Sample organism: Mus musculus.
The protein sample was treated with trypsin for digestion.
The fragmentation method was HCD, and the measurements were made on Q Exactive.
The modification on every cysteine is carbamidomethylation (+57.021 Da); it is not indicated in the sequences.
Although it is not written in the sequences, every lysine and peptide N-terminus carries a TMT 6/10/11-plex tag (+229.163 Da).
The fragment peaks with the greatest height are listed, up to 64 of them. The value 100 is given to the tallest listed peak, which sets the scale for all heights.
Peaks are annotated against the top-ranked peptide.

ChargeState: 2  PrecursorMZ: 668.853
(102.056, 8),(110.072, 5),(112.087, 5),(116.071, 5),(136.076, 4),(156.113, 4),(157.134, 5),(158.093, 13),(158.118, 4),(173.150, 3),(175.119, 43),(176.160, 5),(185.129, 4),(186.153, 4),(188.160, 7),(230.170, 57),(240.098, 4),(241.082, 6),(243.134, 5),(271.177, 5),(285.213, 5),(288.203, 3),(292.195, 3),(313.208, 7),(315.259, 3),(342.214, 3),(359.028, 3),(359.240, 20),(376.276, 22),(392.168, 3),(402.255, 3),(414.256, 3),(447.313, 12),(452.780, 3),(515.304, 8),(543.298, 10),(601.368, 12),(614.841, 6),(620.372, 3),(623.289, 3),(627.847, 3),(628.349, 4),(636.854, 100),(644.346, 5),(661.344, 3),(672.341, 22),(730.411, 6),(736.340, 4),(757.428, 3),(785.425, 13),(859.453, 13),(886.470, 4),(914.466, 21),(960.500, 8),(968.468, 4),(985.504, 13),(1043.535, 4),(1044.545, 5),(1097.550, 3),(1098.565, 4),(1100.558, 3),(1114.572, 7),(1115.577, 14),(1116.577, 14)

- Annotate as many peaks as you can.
  y1 175.119
y2 288.203
y3 359.240
y5 601.368
y6 730.411
y7 859.453
y8 960.500
b4 736.340
y1-17 158.093
y2-17 271.177
y3-17 342.214
b2-64 414.256
b3-64 543.298
b4-64 672.341
b5-64 785.425
b6-64 914.466
b7-64 985.504
precursor-64(2+) 636.854
Imm-E 102.056
Imm-R-17 112.087
intact tag 230.170

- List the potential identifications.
  #1 M[Oxidation]TEELEALR (confidence 0.99)

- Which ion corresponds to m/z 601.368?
  m/z: 601.368 | Ion: y5 | Description: the last 5 residues (LEALR), charge 1+

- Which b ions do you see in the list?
  b4.

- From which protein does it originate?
  Serine/threonine-protein kinase MRCK alpha (Cdc42bpa, Q3UU96), residues 845 to 853.